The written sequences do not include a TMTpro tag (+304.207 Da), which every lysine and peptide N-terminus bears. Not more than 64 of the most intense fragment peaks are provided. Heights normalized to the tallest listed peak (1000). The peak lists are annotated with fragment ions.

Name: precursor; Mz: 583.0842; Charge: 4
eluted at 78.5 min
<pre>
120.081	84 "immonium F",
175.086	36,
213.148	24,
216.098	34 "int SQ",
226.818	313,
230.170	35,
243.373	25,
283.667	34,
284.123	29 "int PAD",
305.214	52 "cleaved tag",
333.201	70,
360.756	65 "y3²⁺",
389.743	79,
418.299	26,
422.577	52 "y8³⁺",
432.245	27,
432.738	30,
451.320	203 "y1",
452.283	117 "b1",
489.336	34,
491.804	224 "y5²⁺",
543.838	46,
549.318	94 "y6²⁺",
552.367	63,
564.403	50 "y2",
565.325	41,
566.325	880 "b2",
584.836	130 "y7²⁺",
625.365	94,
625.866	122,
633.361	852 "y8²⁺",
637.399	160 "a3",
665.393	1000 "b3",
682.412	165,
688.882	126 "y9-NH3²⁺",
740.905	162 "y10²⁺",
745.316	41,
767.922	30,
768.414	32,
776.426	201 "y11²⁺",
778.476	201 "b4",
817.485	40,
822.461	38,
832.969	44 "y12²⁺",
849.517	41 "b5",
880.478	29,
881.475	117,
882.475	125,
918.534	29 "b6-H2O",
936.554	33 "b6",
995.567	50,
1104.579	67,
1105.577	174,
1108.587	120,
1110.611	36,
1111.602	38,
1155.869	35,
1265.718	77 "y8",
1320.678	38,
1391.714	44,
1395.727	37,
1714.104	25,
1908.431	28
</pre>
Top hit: FNVLASQPADFDRIK
Reliability: 99%
Modifications: only the fixed ones
Elemental formula: C94[13C]14H171N23[15N]4O29
Monoisotopic mass: 2328.3087 Da
Error: -0.4 ppm
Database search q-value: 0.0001
Observed mass: 2328.308 Da

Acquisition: Peptides were produced with trypsin as the protease. Instrument = Orbitrap Fusion Lumos.